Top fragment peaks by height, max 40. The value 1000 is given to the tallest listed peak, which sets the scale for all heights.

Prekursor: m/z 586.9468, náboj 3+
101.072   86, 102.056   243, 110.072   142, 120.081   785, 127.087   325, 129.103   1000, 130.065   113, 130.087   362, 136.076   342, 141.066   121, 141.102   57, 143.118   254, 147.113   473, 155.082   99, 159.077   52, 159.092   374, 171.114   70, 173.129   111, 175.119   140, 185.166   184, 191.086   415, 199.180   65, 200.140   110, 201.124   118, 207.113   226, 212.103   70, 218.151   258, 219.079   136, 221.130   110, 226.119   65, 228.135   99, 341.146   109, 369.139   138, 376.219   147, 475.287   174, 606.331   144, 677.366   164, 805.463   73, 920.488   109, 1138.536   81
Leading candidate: M[+15.9949]AGTEWFDKAMVGTAK [secure, 99%]
Calculated mass: 1757.8117 Da
Peak labels: y1-H2O at 129.103, imm(F) at 120.081, y1 at 147.113, a2 at 191.086, imm(W) at 159.092, y1-NH3 at 130.087, y2 at 218.151, imm(E) at 102.056, y5 at 475.287, y7 at 677.366, y4 at 376.219, y6 at 606.331, b2 at 219.079, int GT-H2O at 141.066, y2-NH3 at 201.124, y2-H2O at 200.140, y9 at 920.488, b2-CH4SO at 155.082, y8 at 805.463, b3-CH4SO at 212.103, int GT at 159.077

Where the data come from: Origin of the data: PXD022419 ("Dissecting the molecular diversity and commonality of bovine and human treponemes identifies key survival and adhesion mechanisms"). Sample details: material: cell pellet. Digested with trypsin. MS instrument: Q Exactive.